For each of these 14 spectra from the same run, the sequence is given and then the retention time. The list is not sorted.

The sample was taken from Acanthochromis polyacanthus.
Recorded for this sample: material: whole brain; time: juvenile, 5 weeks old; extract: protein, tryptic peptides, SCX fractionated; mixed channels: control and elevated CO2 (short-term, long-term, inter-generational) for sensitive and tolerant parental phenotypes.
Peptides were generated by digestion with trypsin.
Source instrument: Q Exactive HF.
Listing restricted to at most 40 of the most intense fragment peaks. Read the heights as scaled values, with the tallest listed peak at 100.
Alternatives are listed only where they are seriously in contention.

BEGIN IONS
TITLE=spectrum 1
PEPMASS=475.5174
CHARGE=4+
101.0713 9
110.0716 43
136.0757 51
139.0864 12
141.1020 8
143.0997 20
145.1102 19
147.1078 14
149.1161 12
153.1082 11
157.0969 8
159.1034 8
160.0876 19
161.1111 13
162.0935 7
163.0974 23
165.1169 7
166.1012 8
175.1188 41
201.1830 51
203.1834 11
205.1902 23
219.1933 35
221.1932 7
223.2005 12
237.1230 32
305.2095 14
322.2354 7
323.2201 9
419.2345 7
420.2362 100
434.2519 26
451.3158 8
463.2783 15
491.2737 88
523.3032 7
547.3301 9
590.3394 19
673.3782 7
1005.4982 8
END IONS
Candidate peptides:
  [iTRAQ8plex]-DAVTYTEHAK[iTRAQ8plex]R (very high)
Assignments: imm. H = 110.0716 | imm. Y = 136.0757 | y1 = 175.1188 | tag ion = 305.2095 | b1 = 420.2362 | a2 = 463.2783 | b2 = 491.2737 | y6^2+ = 523.3032 | b3 = 590.3394 | b4-18 = 673.3782
Eluted at 10.8 min

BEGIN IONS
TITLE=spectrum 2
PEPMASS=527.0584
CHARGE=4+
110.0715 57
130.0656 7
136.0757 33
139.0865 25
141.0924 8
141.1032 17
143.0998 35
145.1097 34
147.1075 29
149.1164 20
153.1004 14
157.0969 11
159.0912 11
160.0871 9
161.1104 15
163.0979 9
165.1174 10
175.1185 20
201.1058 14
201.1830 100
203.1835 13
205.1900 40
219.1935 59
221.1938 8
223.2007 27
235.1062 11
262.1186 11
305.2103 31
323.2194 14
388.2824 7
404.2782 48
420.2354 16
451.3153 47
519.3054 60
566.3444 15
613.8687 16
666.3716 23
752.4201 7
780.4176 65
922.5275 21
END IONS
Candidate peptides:
  [iTRAQ8plex]-VDFNVPMK[iTRAQ8plex]DK[iTRAQ8plex] (very high)
Assignments: tag ion = 305.2103 | b1 = 404.2782 | y1 = 451.3153 | b2 = 519.3054 | y2 = 566.3444 | y5^2+ = 613.8687 | b3 = 666.3716 | a4 = 752.4201 | b4 = 780.4176
Eluted at 22.0 min

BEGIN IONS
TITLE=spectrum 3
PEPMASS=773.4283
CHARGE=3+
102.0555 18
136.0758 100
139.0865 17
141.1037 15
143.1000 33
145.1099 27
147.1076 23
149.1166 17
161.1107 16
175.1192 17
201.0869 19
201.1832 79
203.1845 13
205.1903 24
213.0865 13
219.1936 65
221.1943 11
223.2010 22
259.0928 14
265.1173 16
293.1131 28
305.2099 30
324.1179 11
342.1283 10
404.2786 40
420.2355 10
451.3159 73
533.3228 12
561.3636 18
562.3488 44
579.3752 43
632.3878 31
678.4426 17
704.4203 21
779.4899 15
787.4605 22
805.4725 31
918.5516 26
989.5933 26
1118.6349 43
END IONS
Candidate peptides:
  [iTRAQ8plex]-VTQATLAEYEETVQK[iTRAQ8plex] (very high)
Assignments: imm. E = 102.0555 | imm. Y = 136.0758 | AE internal = 201.0869 | EE internal = 259.0928 | EY-28 internal = 265.1173 | EY internal = 293.1131 | tag ion = 305.2099 | b1 = 404.2786 | y1 = 451.3159 | y2-18 = 561.3636 | y2-17 = 562.3488 | y2 = 579.3752 | y3 = 678.4426 | b4 = 704.4203 | y4 = 779.4899 | b5-18 = 787.4605 | b5 = 805.4725 | b6 = 918.5516 | b7 = 989.5933 | b8 = 1118.6349
Eluted at 28.5 min

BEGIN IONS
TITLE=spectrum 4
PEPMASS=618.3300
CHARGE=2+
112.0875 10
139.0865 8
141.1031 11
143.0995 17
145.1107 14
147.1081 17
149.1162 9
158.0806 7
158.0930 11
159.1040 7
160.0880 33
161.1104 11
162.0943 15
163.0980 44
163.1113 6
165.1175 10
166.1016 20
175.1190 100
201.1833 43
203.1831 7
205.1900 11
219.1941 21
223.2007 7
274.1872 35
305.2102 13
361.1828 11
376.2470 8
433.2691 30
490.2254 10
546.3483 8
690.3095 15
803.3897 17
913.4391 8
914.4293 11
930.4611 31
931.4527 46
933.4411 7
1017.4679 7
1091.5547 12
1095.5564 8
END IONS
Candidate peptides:
  [iTRAQ8plex]-QIAEEADR (very high)
Assignments: imm. R-17 = 112.0875 | y1-17 = 158.0930 | y1 = 175.1190 | tag ion = 305.2102 | y3 = 361.1828 | b1 = 433.2691 | y4 = 490.2254 | y6 = 690.3095 | y7 = 803.3897
Eluted at 12.2 min

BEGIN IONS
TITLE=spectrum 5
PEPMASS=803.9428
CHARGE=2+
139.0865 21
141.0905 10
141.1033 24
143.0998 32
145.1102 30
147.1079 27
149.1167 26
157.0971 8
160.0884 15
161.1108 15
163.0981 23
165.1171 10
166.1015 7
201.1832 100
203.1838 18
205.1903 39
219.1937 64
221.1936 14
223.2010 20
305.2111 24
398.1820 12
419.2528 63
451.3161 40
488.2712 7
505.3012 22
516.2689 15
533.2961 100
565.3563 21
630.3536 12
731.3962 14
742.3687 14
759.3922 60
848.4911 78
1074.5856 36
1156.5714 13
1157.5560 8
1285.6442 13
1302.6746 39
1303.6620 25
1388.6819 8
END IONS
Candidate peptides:
  [iTRAQ8plex]-NNPEPWNK[iTRAQ8plex] (very high)
Assignments: tag ion = 305.2111 | PWN internal = 398.1820 | b1 = 419.2528 | y1 = 451.3161 | a2 = 505.3012 | b2-17 = 516.2689 | b2 = 533.2961 | y2 = 565.3563 | b3 = 630.3536 | a4 = 731.3962 | b4-17 = 742.3687 | b4 = 759.3922 | y4 = 848.4911 | y6 = 1074.5856 | b7 = 1156.5714
Eluted at 17.0 min

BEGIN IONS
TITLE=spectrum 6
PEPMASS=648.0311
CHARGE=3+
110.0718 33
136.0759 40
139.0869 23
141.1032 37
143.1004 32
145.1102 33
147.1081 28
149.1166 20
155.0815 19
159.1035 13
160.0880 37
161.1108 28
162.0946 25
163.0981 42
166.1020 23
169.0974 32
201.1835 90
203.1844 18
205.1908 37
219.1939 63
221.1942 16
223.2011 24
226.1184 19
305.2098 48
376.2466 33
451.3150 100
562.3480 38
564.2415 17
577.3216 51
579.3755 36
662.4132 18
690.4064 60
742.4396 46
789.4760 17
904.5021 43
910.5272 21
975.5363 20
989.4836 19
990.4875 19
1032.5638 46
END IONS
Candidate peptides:
  [iTRAQ8plex]-ASGGIVDAGPAYQK[iTRAQ8plex] (very high)
Assignments: imm. Y = 136.0759 | PA-28 internal = 141.1032 | GP internal = 155.0815 | PA internal = 169.0974 | AGP internal = 226.1184 | tag ion = 305.2098 | b1 = 376.2466 | y1 = 451.3150 | y2-17 = 562.3480 | b4 = 577.3216 | y2 = 579.3755 | a5 = 662.4132 | b5 = 690.4064 | y3 = 742.4396 | b6 = 789.4760 | b7 = 904.5021 | y5 = 910.5272 | b8 = 975.5363 | b9 = 1032.5638
Eluted at 18.7 min

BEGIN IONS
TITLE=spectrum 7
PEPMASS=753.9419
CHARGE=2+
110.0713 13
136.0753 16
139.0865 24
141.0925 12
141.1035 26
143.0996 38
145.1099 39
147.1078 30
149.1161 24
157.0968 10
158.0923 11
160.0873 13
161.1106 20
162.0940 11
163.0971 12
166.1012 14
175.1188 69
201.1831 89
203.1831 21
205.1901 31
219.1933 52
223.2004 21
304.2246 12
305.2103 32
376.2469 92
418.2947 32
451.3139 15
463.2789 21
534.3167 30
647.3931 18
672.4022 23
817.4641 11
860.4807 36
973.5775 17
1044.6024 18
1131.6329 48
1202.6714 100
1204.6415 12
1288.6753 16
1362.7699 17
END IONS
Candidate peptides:
  [iTRAQ8plex]-ASAISTPSVTLR (very high)
Assignments: y1-17 = 158.0923 | y1 = 175.1188 | tag ion = 305.2103 | b1 = 376.2469 | b2 = 463.2789 | b3 = 534.3167 | b4 = 647.3931 | y6 = 672.4022 | b6-18 = 817.4641 | y8 = 860.4807 | y10 = 1044.6024 | y11 = 1131.6329
Eluted at 22.6 min

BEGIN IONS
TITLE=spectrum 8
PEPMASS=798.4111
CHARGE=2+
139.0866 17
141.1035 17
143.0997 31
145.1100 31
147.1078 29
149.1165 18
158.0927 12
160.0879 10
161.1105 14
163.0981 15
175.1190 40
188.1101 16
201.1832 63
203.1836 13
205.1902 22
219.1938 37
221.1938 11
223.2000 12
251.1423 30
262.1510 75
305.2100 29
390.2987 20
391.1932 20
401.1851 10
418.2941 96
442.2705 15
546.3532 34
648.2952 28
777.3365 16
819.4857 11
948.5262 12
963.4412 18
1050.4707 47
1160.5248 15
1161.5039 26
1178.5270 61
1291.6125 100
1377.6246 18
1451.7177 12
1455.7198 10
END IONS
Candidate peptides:
  [iTRAQ8plex]-LQSSVEQEESR (very high)
Assignments: y1-17 = 158.0927 | y1 = 175.1190 | y2 = 262.1510 | tag ion = 305.2100 | a1 = 390.2987 | y3 = 391.1932 | b1 = 418.2941 | b2 = 546.3532 | y5 = 648.2952 | y6 = 777.3365 | b5 = 819.4857 | b6 = 948.5262 | y8 = 963.4412 | y9 = 1050.4707 | y10-18 = 1160.5248 | y10-17 = 1161.5039 | y10 = 1178.5270
Eluted at 15.4 min

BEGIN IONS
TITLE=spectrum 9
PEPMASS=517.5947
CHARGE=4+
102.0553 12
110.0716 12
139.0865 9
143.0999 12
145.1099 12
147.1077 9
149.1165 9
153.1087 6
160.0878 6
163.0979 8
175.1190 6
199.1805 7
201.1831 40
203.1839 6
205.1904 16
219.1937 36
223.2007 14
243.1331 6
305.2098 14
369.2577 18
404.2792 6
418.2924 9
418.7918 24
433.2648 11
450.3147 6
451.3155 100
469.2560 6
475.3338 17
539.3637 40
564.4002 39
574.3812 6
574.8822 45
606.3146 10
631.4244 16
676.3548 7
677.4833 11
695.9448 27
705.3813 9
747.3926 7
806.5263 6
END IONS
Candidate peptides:
  [iTRAQ8plex]-K[iTRAQ8plex]VLQALELLK[iTRAQ8plex] (very high)
Assignments: imm. E = 102.0553 | LE internal = 243.1331 | tag ion = 305.2098 | b1^2+ = 369.2577 | b2^2+ = 418.7918 | y1 = 451.3155 | b3^2+ = 475.3338 | b4^2+ = 539.3637 | y2 = 564.4002 | b5^2+ = 574.8822 | b6^2+ = 631.4244 | y3 = 677.4833 | b7^2+ = 695.9448 | y4 = 806.5263
Eluted at 33.4 min

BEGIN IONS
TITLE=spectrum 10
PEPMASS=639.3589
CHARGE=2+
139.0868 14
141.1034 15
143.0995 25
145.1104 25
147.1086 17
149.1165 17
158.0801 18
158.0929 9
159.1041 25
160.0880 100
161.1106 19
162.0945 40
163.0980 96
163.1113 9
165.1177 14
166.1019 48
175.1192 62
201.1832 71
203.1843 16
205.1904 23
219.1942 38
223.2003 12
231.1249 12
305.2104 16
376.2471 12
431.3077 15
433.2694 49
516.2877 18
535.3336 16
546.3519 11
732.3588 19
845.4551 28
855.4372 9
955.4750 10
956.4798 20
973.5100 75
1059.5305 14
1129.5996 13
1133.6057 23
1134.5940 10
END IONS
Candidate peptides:
  [iTRAQ8plex]-QLSENQVR (very high)
Assignments: y1-17 = 158.0929 | y1 = 175.1192 | tag ion = 305.2104 | b1 = 433.2694 | y4 = 516.2877 | b2 = 546.3519 | y6 = 732.3588 | y7 = 845.4551
Eluted at 11.1 min

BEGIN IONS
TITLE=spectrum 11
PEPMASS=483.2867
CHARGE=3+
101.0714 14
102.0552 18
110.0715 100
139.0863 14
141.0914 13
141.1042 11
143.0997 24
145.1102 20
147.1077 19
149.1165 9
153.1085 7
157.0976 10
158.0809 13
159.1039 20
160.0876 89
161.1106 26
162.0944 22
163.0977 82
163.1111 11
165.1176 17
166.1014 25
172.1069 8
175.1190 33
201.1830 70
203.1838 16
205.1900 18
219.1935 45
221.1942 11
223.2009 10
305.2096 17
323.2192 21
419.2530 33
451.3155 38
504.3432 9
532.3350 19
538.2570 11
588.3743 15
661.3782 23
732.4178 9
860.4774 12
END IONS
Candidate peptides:
  [iTRAQ8plex]-NLEAQHK[iTRAQ8plex] (very high)
Assignments: imm. Q = 101.0714 | imm. E = 102.0552 | imm. H = 110.0715 | tag ion = 305.2096 | b1 = 419.2530 | y1 = 451.3155 | a2 = 504.3432 | b2 = 532.3350 | y2 = 588.3743 | b3 = 661.3782 | b4 = 732.4178 | b5 = 860.4774
Eluted at 8.2 min

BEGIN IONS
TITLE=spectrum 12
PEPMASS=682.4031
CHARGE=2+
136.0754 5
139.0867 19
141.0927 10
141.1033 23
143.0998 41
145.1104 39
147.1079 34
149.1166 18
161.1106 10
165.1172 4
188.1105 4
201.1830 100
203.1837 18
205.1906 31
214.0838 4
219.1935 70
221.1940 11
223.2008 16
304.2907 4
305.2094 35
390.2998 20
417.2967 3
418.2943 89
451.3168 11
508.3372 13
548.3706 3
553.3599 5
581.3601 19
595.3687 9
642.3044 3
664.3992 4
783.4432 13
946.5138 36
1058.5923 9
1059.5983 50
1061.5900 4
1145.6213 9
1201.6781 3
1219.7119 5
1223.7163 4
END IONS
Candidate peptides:
  [iTRAQ8plex]-IYTSSGK[iTRAQ8plex] (very high)
Assignments: imm. Y = 136.0754 | tag ion = 305.2094 | a1 = 390.2998 | b1 = 418.2943 | y1 = 451.3168 | y2 = 508.3372 | a2 = 553.3599 | b2 = 581.3601 | y3 = 595.3687 | b3-18 = 664.3992 | y5 = 783.4432 | y6 = 946.5138
Eluted at 14.2 min

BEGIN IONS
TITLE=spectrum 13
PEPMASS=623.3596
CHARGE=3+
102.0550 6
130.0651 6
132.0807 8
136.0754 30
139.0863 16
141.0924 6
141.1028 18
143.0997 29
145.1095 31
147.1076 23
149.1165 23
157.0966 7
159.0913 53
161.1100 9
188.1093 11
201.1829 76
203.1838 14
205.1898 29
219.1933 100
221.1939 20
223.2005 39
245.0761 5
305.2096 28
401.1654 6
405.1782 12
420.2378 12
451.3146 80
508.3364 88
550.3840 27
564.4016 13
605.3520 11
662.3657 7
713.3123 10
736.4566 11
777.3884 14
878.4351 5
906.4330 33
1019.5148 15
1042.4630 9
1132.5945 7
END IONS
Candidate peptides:
  [iTRAQ8plex]-DLEDEILWVK[iTRAQ8plex] (very high)
Assignments: imm. E = 102.0550 | imm. W = 159.0913 | tag ion = 305.2096 | b1 = 420.2378 | y1 = 451.3146 | y2 = 550.3840 | b3 = 662.3657 | y3 = 736.4566 | b4 = 777.3884 | a5 = 878.4351 | b5 = 906.4330 | b6 = 1019.5148 | b7 = 1132.5945
Eluted at 34.5 min

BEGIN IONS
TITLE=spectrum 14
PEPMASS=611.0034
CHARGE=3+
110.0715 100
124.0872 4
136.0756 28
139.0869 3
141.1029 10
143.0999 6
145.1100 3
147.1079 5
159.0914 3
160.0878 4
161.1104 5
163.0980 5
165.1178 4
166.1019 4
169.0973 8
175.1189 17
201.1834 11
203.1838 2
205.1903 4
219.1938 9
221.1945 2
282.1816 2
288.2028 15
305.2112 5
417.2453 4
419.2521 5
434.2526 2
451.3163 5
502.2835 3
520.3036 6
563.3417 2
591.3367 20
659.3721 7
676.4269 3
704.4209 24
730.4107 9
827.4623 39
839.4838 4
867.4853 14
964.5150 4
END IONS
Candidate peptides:
  [iTRAQ8plex]-NTALYHPALEELR (very high)
Assignments: imm. H = 110.0715 | imm. Y = 136.0756 | PA-28 internal = 141.1029 | PA internal = 169.0973 | y1 = 175.1189 | PAL internal = 282.1816 | y2 = 288.2028 | tag ion = 305.2112 | y3 = 417.2453 | b1 = 419.2521 | b2 = 520.3036 | a3 = 563.3417 | b3 = 591.3367 | y5 = 659.3721 | a4 = 676.4269 | b4 = 704.4209 | y6 = 730.4107 | y7 = 827.4623 | b5 = 867.4853 | y8 = 964.5150
Eluted at 22.3 min